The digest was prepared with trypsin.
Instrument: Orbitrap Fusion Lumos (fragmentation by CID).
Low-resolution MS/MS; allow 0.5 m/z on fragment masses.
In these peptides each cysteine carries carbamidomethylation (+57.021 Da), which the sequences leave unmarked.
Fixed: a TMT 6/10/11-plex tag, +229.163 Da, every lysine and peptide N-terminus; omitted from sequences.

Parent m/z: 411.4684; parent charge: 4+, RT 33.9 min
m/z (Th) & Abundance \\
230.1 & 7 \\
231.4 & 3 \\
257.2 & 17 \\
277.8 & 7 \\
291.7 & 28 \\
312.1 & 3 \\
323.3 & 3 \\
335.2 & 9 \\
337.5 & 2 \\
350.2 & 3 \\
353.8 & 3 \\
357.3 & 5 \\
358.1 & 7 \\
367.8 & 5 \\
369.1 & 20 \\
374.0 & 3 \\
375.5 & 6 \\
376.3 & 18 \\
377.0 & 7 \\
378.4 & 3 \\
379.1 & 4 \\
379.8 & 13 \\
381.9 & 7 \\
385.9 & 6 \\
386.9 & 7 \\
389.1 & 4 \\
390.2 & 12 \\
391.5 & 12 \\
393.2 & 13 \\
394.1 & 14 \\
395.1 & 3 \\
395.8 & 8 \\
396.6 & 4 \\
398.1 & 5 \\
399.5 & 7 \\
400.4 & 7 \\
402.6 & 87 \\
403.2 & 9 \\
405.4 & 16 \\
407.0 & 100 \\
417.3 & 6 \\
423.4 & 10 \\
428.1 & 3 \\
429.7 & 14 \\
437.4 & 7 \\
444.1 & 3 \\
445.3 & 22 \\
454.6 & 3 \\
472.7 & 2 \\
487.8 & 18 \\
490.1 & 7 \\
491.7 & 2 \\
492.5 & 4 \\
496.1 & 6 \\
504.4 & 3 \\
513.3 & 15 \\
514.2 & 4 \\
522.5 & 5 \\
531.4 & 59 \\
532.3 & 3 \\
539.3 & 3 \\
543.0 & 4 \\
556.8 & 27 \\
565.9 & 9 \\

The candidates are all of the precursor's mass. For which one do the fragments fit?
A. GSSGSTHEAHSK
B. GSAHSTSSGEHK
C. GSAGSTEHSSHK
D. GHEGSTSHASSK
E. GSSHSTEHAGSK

The answer is B. Counting the matched b and y ions gives 8 for A, 18 for B, 10 for C, 6 for D and 7 for E.

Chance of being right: 0.99
Annotation:
| m/z | ion |
|---|---|
| 291.7 | b4²⁺ |
| 335.2 | b5²⁺ |
| 376.3 | y1 |
| 407.0 | p-H2O⁴⁺ |
| 445.3 | b3 |
| 487.8 | y7²⁺ |
| 513.3 | y2 |
| 514.2 | y2 13C |
| 531.4 | y8²⁺ |
| 556.8 | b10-H2O²⁺ |
| 565.9 | b10²⁺ |